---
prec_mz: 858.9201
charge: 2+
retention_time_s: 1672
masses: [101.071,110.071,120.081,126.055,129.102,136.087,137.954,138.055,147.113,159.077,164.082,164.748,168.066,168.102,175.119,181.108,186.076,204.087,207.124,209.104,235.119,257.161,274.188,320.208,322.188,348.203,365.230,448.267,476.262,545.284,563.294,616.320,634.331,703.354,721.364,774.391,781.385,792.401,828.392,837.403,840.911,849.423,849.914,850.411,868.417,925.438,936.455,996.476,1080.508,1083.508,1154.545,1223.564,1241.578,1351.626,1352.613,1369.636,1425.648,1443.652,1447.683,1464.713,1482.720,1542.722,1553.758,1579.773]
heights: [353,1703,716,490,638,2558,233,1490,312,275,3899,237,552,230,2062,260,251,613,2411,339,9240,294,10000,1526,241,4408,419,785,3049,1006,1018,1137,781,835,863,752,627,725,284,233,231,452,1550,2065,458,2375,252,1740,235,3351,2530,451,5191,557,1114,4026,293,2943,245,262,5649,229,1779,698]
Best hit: (+26.02)-HALQSASAGSGSFTDVR (0.85)
Monoisotopic mass: 1715.8227 Da
Mass error: +1.7 ppm
Matched intensity: 92%
Bonds covered: 13 of 16
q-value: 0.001
Species: Mus musculus
Neutral mass: 1715.826 Da
Residues the ladder does not order: G11-S12, F13-D15
Assignments: 101.07 [Q immonium], 110.07 [H immonium], 120.08 [F immonium], 136.09 [a(1)], 159.08 [int(SA)], 164.08 [b(1)], 175.12 [y(1)], 207.12 [a(2)], 235.12 [b(2)], 257.16 [y(2)-NH3], 274.19 [y(2)], 320.21 [a(3)], 348.20 [b(3)], 448.27 [a(4)], 476.26 [b(4)], 545.28 [b(5)-H2O], 563.29 [b(5)], 616.32 [b(6)-H2O], 634.33 [b(6)], 703.35 [b(7)-H2O], 721.36 [b(7)], 774.39 [b(8)-H2O], 781.39 [y(7)], 792.40 [b(8)], 849.42 [b(9)], 849.91 [precursor-H2O^2], 850.41 [precursor-NH3^2], 868.42 [y(8)], 925.44 [y(9)], 936.46 [b(10)], 996.48 [y(10)], 1080.51 [b(12)], 1083.51 [y(11)], 1154.55 [y(12)], 1223.56 [y(13)-H2O], 1241.58 [y(13)], 1351.63 [y(14)-H2O], 1352.61 [y(14)-NH3], 1369.64 [y(14)], 1425.65 [b(15)-H2O], 1443.65 [b(15)], 1464.71 [y(15)-H2O], 1482.72 [y(15)], 1542.72 [b(16)], 1553.76 [y(16)]

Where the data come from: In terms of species, the sample is from Mus musculus. The sample: material: blood plasma. Proteins were cut into peptides with trypsin. Dissociation method: HCD.